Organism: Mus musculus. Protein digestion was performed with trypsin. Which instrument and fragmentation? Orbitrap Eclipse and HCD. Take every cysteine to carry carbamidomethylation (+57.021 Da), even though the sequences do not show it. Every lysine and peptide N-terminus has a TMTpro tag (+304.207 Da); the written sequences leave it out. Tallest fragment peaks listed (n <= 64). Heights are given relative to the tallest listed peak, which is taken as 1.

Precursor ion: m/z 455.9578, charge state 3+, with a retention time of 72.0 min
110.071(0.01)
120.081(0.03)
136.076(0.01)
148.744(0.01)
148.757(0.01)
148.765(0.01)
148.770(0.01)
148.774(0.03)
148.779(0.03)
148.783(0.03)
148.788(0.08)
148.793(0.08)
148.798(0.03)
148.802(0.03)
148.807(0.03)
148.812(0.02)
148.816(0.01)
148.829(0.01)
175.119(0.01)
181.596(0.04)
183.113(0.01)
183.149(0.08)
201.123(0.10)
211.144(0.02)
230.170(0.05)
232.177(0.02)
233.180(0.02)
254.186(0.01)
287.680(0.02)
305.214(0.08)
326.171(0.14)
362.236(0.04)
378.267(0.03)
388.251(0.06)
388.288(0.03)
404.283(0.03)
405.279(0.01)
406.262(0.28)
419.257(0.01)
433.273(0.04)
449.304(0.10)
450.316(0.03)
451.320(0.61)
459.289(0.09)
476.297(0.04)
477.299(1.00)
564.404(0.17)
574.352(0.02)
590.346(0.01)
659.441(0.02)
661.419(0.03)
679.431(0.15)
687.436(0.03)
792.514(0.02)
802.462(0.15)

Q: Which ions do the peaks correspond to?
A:
451.320	y1 +K
564.404	y2 +L
679.431	y3 +D
792.514	y4 +L
406.262	b1 +T
477.299	b2 +A
574.352	b3 +P
687.436	b4 +L
802.462	b5 +D
661.419	y3-H2O
388.251	y4-NH3^2
459.289	b2-H2O
378.267	a1
449.304	a2
659.441	a4
183.149	internal PL-CO
211.144	internal PL
326.171	internal PLD
305.214	intact tag

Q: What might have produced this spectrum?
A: TAPLDLK
Confidence: very strong

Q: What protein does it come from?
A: Histamine N-methyltransferase (Hnmt, Q91VF2), residues 254 to 260.

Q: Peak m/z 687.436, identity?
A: m/z 687.436: b4, the first 4 residues (TAPL), charge 1+.

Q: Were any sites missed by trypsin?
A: Missed sites: 0.